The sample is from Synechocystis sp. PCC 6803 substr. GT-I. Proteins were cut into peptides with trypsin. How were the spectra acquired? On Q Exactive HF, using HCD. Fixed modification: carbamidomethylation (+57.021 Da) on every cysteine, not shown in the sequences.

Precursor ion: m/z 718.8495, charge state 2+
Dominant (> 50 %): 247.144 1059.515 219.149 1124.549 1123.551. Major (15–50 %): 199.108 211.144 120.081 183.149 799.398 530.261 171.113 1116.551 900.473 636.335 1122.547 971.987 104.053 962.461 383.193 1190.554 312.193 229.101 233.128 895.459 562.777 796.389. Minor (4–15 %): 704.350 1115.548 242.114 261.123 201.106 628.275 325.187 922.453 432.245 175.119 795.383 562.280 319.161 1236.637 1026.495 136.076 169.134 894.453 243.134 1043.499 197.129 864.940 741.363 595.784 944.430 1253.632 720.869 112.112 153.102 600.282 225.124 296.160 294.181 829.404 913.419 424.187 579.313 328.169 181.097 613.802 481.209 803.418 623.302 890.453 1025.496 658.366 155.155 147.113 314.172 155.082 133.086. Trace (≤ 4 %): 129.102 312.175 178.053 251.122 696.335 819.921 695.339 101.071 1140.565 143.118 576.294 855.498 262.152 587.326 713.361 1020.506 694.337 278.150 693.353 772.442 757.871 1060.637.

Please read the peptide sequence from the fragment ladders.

Charge 2+ and m/z 718.8495 put the neutral mass of the precursor at 1435.684 Da.

From the C-terminus, the y series, with water plus one proton (19.018) as its origin:
y1 147.113: +128.095 = K
y3 319.161: +172.048 = maybe D + G; order not shown
y4 432.245: +113.084 = L/I
y5 579.313: +147.068 = F
y6 636.335: +57.022 = G
y7 799.398: +163.063 = Y
y8 962.461: +163.063 = Y
y9 1059.515: +97.054 = P
y10 1190.554: +131.039 = M
Remainder from the last y ion to MH+: 246.14 = maybe F + V; order not shown

Sequence with mass gaps: [246.14]MPYYGFL[172.048]K. L is written for L/I.

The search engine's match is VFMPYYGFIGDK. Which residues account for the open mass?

- VF: calculated 246.137, observed 246.14
- GD: calculated 172.048, observed 172.048
Its calculated mass is 1435.685 Da, and the precursor gives 1435.684.

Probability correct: 0.99
Ions assigned: 104.053 -> imm. M; 120.081 -> imm. F; 129.102 -> y1-H2O; 136.076 -> imm. Y; 147.113 -> y1; 219.149 -> a2; 247.144 -> b2; 319.161 -> y3; 424.187 -> internal-PYY; 432.245 -> y4; 481.209 -> internal-PYYG; 530.261 -> y9++; 579.313 -> y5; 595.784 -> y10++; 628.275 -> internal-PYYGF; 636.335 -> y6; 741.363 -> internal-PYYGFI; 799.398 -> y7; 962.461 -> y8; 1059.515 -> y9; 1190.554 -> y10
Likely co-fragmented peptide: TPLPMVTAMVMSR, 2+, precursor 717.37. Ions: 175.119 -> y1; 199.108 -> b2; 262.152 -> y2; 312.193 -> b3; 623.302 -> y5; 694.337 -> y6; 795.383 -> y7; 894.453 -> y8; 1025.496 -> y9; 1122.547 -> y10